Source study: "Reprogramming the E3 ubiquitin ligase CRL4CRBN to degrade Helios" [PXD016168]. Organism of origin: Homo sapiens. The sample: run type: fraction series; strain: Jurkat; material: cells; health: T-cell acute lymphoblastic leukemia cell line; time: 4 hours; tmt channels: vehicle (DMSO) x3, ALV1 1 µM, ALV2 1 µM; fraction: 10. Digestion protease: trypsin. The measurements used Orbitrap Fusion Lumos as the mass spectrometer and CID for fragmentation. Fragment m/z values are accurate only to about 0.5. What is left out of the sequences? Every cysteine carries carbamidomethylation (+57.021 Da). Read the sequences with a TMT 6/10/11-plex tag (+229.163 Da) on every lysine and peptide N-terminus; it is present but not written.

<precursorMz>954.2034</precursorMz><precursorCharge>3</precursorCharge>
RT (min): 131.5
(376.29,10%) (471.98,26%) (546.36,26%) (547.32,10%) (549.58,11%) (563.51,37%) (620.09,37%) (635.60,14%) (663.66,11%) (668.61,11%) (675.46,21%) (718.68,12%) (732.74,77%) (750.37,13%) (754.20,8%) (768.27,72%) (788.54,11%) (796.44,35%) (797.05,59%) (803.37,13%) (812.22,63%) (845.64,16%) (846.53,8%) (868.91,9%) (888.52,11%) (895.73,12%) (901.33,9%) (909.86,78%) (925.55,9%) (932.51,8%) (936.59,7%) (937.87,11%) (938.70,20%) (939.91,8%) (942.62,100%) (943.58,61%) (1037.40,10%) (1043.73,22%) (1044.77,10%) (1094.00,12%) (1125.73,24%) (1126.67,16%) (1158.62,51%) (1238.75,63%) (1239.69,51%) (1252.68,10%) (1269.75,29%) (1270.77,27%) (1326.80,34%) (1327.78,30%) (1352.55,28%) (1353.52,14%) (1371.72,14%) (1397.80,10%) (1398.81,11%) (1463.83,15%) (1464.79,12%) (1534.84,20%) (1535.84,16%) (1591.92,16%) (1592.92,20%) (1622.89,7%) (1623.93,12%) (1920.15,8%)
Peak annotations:
376.29	y1 +K
546.36	y3 +GL
675.46	y4 +E
788.54	y5 +L
845.64	y6 +G
942.62	y7 +P
471.98	y7²⁺
1043.73	y8 +T
1269.75	y10 +PE
635.60	y10²⁺
1326.80	y11 +G
1397.80	y12 +A
1622.89	y14 +PQ
812.22	y14²⁺
868.91	y15²⁺ +L
925.55	b6
1125.73	b8 +AE
563.51	b8²⁺
1238.75	b9 +L
620.09	b9²⁺
668.61	b10²⁺ +P
1463.83	b11 +Q
732.74	b11²⁺
1534.84	b12 +A
768.27	b12²⁺
1591.92	b13 +G
796.44	b13²⁺
909.86	b15²⁺ +PE
1037.40	b18²⁺ +TPG
1094.00	b19²⁺ +L
1252.68	y10-NH3 or y22²⁺
547.32	y3 isotope
846.53	y6 isotope
943.58	y7 isotope
1044.77	y8 isotope
1126.67	b8 isotope
1239.69	b9 isotope
1270.77	y10 isotope
1327.78	y11 isotope
1464.79	b11 isotope
1535.84	b12 isotope
Assignment: QNRPSLAELPQAGPETPGLEGLK
Match probability: 99%
Modified residues: only the fixed ones
Chemical formula: C120[13C]8H212N32[15N]2O39
Monoisotopic mass: 2859.5860 Da
Explained intensity: 76%
Bond coverage: 14 of 22
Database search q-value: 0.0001
Species: Homo sapiens
Neutral mass: 2859.588 Da
Order not shown by the fragments: Q1-L6, A7-E8, P14-E15, G21-L22